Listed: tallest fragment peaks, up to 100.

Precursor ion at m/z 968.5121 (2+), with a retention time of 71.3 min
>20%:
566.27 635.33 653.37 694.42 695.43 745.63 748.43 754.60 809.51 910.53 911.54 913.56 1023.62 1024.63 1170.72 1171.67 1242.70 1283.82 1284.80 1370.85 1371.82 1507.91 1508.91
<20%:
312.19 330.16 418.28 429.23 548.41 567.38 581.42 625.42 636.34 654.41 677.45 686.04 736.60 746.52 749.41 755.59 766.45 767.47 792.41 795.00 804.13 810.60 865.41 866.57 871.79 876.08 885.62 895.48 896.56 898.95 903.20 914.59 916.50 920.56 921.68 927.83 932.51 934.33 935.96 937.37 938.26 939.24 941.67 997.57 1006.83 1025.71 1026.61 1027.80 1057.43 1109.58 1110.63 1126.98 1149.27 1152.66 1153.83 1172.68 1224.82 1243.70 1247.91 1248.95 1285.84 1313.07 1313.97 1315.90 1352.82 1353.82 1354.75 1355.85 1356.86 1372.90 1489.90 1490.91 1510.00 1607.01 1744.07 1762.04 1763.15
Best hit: (fo)-STLVHSLFLTDLYKDR
Reliability: very weak
Other possibilities: S(fo)TLVHSLFLTDLYKDR [very weak]; ST(fo)LVHSLFLTDLYKDR [very weak]
Measured neutral mass: 1935.010 Da
Matched peaks for the first candidate:
- b3-H2O+, 312.19
- b3+, 330.16
- y3+, 418.28
- b4+, 429.23
- b5-H2O+, 548.41
- b5+, 566.27
- b5+ isotope, 567.38
- y4+, 581.42
- a6+, 625.42
- b6-H2O+, 635.33
- b6+, 653.37
- b6+ isotope, 654.41
- y5-NH3+, 677.45
- y11++, 686.04
- y5+, 694.42
- y5+ isotope, 695.43
- y12-H2O++, 745.63
- b7-H2O+, 748.43
- b7-H2O+ isotope, 749.41
- y12++, 754.60
- b7+, 766.45
- b7+ isotope, 767.47
- y6-NH3+, 792.41
- y13-H2O++, 795.00
- y13++, 804.13
- y6+, 809.51
- y6+ isotope, 810.60
- a8+, 885.62
- b8-H2O+, 895.48
- b8-NH3+, 896.56
- y7+, 910.53
- y7+ isotope, 911.54
- b8+, 913.56
- b8+ isotope, 914.59
- y8+, 1023.62
- y8+ isotope, 1024.63
- b9+, 1026.61
- b9+ isotope, 1027.80
- b10-H2O+, 1109.58
- b10-H2O+ isotope, 1110.63
- y9-H2O+, 1152.66
- y9+, 1170.72
- y9+ isotope, 1171.67
- b11+, 1242.70
- b11+ isotope, 1243.70
- y10+, 1283.82
- y10+ isotope, 1284.80
- y11-H2O+, 1352.82
- y11+, 1370.85
- y11+ isotope, 1371.82
- y12-H2O+, 1489.90
- y12-NH3+ or a13+, 1490.91
- y12+, 1507.91
- y12+ isotope, 1508.91
- y13+, 1607.01
- b15-H2O+, 1744.07
- b15+, 1762.04
- b15+ isotope, 1763.15

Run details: Species: Rattus norvegicus. Experimental condition: material: brain membranes; extract: affinity purified protein complexes, in-gel tryptic digest. Digest: trypsin. MS/MS acquired on LTQ Orbitrap Elite. Fragment tolerance: 0.5 m/z.